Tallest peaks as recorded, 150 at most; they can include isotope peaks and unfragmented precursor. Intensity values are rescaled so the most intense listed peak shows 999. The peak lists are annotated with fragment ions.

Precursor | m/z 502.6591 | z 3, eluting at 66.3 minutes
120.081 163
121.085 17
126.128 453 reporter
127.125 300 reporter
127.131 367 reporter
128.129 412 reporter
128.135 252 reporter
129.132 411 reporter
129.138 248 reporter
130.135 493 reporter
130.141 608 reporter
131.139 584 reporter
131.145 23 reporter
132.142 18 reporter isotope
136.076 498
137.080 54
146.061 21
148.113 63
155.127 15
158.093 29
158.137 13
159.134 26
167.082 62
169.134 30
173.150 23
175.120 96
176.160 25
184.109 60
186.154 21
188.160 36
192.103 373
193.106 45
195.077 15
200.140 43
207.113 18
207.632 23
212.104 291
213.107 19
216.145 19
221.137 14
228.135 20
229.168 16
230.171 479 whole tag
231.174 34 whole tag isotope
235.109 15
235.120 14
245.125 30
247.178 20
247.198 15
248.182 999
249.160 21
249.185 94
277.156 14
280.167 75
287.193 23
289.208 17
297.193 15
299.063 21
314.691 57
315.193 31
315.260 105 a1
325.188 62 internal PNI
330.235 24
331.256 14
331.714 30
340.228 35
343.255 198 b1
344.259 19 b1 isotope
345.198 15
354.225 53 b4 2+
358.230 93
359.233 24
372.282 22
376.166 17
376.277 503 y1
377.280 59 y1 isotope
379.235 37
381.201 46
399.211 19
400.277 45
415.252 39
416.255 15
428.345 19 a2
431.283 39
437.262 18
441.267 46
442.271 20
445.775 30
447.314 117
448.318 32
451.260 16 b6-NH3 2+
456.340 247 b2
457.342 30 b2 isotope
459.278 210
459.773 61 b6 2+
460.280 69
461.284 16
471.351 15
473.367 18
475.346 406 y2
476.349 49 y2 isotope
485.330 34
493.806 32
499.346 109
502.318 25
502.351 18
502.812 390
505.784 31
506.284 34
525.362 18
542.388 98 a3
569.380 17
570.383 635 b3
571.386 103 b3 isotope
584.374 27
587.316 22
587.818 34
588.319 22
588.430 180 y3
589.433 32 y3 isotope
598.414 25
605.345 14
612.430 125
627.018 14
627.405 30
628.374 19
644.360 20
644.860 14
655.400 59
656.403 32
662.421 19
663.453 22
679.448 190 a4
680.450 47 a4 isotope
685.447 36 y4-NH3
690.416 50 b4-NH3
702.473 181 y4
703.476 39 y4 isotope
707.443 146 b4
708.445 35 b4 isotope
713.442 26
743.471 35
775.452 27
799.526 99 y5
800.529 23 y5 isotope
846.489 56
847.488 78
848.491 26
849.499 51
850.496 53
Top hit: [TMT6plex]-ILNHPNIVK[TMT6plex]
How sure: near certain, 99%
Next best: -
PTMs: a TMT 6/10/11-plex tag on the N-terminus and a TMT 6/10/11-plex tag on K9; Chemical formula: C64[13C]8H122N16[15N]2O16; Error: +3.9 ppm; Backbone bonds with an ion: 8 of 8; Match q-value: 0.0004; Neutral mass: 1504.955 Da

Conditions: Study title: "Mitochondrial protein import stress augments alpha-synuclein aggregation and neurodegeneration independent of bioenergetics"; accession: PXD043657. The sample was prepared from Mus musculus. Recorded for this sample: material: spinal cord, Triton X-100 insoluble fraction; extract: 0.5% Triton X-100 insoluble fraction. The proteins underwent trypsin digestion. Instrument used: Orbitrap Fusion Lumos.